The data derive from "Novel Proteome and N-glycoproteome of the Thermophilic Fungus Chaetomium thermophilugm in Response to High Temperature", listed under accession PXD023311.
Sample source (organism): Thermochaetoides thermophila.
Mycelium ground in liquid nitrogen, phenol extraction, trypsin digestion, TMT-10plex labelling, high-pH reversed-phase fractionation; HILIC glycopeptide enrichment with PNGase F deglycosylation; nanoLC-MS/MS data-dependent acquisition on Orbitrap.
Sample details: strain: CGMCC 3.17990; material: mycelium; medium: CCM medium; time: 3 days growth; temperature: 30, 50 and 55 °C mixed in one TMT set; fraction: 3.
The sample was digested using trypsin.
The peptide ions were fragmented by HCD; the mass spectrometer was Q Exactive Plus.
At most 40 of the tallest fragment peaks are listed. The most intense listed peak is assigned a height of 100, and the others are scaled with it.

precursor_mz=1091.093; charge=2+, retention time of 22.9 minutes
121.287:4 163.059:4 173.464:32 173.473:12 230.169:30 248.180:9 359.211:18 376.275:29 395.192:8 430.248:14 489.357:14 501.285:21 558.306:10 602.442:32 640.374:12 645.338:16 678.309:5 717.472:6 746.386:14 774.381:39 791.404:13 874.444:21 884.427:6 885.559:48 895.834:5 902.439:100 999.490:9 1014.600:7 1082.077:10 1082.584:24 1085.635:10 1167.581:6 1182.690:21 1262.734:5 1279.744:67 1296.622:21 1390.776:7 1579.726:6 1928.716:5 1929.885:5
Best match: [TMT6plex]-EAAGSEQPPAEPADLLK[TMT6plex] (near certain, 99%)
Modifications: a TMT 6/10/11-plex tag on the N-terminus and a TMT 6/10/11-plex tag on K17 | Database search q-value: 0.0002 | Neutral mass: 2180.171 Da | Order not shown by the fragments: P12-A13
Peak labels:
121.287 4 none
163.059 4 none
173.464 32 none
173.473 12 none
230.169 30 intact tag
248.180 9 none
359.211 18 b1
376.275 29 y1
395.192 8 int. PPAE
430.248 14 b2
489.357 14 y2
501.285 21 b3
558.306 10 b4
602.442 32 y3
640.374 12 y10(2+)
645.338 16 b5
678.309 5 none
717.472 6 y4
746.386 14 a6
774.381 39 b6
791.404 13 none
874.444 21 a7
884.427 6 b7-18
885.559 48 y6
895.834 5 none
902.439 100 b7
999.490 9 b8
1014.600 7 y7
1082.077 10 prec-18(2+)
1082.584 24 prec-17(2+)
1085.635 10 y8
1167.581 6 b10
1182.690 21 y9
1262.734 5 none
1279.744 67 y10
1296.622 21 b11
1390.776 7 y11-17
1579.726 6 b14
1928.716 5 none
1929.885 5 none